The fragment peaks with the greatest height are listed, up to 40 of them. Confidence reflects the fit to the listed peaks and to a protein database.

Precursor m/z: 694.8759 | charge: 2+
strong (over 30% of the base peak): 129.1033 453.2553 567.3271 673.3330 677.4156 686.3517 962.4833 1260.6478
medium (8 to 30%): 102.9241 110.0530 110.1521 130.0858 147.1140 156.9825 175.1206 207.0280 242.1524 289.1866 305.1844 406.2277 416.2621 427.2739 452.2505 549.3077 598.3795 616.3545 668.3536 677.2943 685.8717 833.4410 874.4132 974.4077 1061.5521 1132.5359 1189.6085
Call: KAQVEQDALTSAK, probability 99%
Monoisotopic mass: 1387.7307 Da | Error: +4.7 ppm | Explained intensity: 43% | Cleavages seen: 8 of 12 | Observed mass: 1387.737 Da | Peptide ends: one end was not made by the enzyme | Residues whose order the peaks leave open: Q6-L9, S11-A12
Assigned peaks: y1 147.1140, y3 305.1844, y4 406.2277, y8 833.4410, y9 962.4833, y10 1061.5521, y11 1189.6085, y12 1260.6478, b4 427.2739, y1-H2O 129.1033, y1-NH3 130.0858, precursor-H2O++ 685.8717, precursor-NH3++ 686.3517

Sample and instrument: This sample is of Acididesulfobacillus acetoxydans origin. Acididesulfobacillus acetoxydans, an acidophilic sulfate reducer, was grown with nitrate or sulfate as electron acceptor to find enzymes of dissimilatory nitrate reduction to ammonium. Comparative proteomics of four biological replicates per condition was performed. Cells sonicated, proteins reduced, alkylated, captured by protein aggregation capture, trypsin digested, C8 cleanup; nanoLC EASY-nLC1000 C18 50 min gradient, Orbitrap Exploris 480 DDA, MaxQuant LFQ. Recorded for this sample: strain: DSM 29876; material: cells; medium: anoxic basal medium with glycerol and yeast extract; time: mid-exponential phase; treatment: nitrate as electron acceptor (20 mM nitrate). Protein digestion was performed with trypsin. Spectra were acquired by HCD fragmentation; the instrument was Orbitrap Exploris 480.